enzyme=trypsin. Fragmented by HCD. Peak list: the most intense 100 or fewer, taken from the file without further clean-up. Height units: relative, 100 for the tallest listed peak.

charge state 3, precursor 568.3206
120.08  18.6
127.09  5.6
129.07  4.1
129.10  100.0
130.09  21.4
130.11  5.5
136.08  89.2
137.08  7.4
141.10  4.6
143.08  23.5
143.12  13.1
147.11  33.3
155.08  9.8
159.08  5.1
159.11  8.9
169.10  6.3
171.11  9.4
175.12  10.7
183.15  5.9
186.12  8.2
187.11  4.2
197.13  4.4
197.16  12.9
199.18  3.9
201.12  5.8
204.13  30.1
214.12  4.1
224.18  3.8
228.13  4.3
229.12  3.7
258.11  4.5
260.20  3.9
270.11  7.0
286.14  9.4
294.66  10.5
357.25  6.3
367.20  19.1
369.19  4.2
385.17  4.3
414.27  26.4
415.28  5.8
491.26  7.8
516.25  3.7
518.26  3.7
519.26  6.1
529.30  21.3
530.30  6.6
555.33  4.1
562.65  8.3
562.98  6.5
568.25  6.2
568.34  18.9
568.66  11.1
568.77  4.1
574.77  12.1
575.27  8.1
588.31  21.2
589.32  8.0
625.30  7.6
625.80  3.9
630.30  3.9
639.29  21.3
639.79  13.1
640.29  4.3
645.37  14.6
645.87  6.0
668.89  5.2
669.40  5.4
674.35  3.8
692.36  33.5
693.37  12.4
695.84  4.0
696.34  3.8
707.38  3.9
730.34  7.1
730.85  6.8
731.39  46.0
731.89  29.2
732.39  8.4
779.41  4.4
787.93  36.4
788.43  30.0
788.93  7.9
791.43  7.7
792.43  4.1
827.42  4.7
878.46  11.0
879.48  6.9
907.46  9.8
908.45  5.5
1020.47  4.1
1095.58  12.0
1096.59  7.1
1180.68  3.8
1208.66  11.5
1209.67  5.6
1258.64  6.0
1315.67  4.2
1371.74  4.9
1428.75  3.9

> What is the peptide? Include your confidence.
{"KLGDILRPLNSEYGK": 0.99}

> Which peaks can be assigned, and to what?
147.11,y1
204.13,y2
367.20,y3
907.46,y8
645.37,y11++
731.39,y13++
787.93,y14++
129.10,y1-H2O
130.09,y1-NH3
186.12,y2-H2O
187.11,y2-NH3
779.41,y14-NH3++
224.18,b2-H2O
141.10,b3-H2O++
562.65,prec-NH3+++
286.14,internal LGD
136.08,imm. Y
130.11,y1-H2O 13C
137.08,imm. Y 13C
562.98,prec-NH3+++ 13C
645.87,y11++ 13C
731.89,y13++ 13C
732.39,y13++ 13C2
788.43,y14++ 13C
788.93,y14++ 13C2
908.45,y8 13C